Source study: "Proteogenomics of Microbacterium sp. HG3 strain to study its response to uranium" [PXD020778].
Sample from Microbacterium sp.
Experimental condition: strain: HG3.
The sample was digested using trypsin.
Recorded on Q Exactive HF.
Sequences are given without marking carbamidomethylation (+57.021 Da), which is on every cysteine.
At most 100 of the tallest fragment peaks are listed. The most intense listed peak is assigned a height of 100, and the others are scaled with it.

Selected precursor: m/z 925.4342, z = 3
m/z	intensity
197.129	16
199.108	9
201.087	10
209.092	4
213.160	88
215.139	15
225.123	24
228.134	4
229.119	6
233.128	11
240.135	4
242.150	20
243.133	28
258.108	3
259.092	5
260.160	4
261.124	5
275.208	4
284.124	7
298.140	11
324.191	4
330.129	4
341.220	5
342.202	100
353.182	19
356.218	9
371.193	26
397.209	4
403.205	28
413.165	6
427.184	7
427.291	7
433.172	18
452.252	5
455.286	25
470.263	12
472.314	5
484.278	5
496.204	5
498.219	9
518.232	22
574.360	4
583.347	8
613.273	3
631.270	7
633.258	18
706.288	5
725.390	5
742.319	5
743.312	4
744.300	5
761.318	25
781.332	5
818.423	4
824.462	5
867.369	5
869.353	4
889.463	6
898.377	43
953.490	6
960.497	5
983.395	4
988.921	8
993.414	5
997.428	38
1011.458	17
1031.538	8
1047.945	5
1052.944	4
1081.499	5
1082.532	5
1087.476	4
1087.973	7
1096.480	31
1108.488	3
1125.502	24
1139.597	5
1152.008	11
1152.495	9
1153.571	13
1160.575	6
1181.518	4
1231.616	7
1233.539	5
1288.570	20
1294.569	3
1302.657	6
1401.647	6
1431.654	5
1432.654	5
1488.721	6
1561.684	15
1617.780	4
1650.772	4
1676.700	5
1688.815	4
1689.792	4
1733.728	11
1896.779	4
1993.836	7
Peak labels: int PT (199.108); b2 (213.160); int IE-CO (215.139); int IE-H2O (225.123); int NL (228.134); int PY-CO (233.128); int LQ (242.150); int IE (243.133); int PY (261.124); b3-H2O (324.191); b3 (342.202); int ELQ-H2O (353.182); int IEL (356.218); int ELQ (371.193); y3 (403.205); a4 (427.291); int PYGD (433.172); b4 (455.286); int IELQ (484.278); y4 (518.232); b5 (583.347); int PTPYGD (631.270); y5 (633.258); int PYGDCL (706.288); y6-H2O (743.312); y6 (761.318); y14++ (867.369); y7 (898.377); y16-NH3++ (988.921); y16++ (997.428); y8 (1011.458); y17++ (1047.945); y18-H2O++ (1087.476); y18-NH3++ (1087.973); y18++ (1096.480); y9 (1125.502); y10 (1288.570); y11 (1401.647); y12 (1561.684); y13 (1676.700); y14 (1733.728); y15 (1896.779); y16 (1993.836)
Best match: VIELQPTPYGDCLYNLHQDDNNR
ID confidence: confident, 99%
Lower-ranked matches: none
Calculated mass: 2773.2766 Da
Precursor mass error: +1.5 ppm
Measured neutral mass: 2773.281 Da
Order not shown by the fragments: V1-I2, N21-R23